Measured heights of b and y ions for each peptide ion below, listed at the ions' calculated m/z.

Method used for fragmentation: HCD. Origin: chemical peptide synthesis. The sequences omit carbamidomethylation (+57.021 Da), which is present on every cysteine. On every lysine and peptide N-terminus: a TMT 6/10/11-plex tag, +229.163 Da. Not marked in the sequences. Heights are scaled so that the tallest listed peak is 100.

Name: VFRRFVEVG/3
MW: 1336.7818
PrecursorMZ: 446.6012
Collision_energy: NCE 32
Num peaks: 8
175.1077 35 y2
329.2386 15 b1
394.7583 20 b4 2+
468.2925 10 b5 2+
476.3070 5 b2
517.8267 10 b6 2+
582.3480 100 b7 2+
706.3882 10 y6

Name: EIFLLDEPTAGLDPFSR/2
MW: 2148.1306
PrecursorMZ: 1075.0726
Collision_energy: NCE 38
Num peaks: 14
175.1190 6 y1
262.1510 2 y2
359.2128 26 b1
472.2969 18 b2
506.2722 100 y4
619.3653 20 b3
732.4493 14 b4
845.5334 5 b5
960.5604 12 b6
1060.5422 6 y10
1089.6029 5 b7
1189.5848 5 y11
1304.6117 2 y12
1417.6958 1 y13

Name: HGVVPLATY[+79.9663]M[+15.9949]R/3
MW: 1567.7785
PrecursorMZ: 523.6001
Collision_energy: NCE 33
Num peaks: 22
175.1190 5 y1
184.1182 2 b1 2+
212.6289 6 b2 2+
262.1631 18 b3 2+
311.6974 17 b4 2+
322.1544 2 y2
333.6195 3 y4 2+
360.2237 9 b5 2+
367.2291 7 b1
369.1380 2 y5 2+
416.7657 3 b6 2+
424.2506 26 b2
425.6801 1 y6 2+
474.2065 34 y7 2+
523.3190 100 b3
565.1840 5 y3
622.3874 90 b4
666.2317 18 y4
737.2688 39 y5
832.5242 2 b6
850.3528 13 y6
947.4056 19 y7

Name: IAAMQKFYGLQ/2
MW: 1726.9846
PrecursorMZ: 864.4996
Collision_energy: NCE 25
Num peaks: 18
147.0764 3 y1
343.2543 26 b1
414.2914 14 b2
485.3285 10 b3
551.3464 17 b6 2+
616.3690 6 b4
624.8806 24 b7 2+
706.4122 63 b8 2+
734.9230 26 b9 2+
744.4276 5 b5
791.4650 100 b10 2+
984.5716 9 y6
1101.6854 6 b6
1112.6301 9 y7
1243.6707 6 y8
1248.7539 4 b7
1314.7078 10 y9
1385.7449 15 y10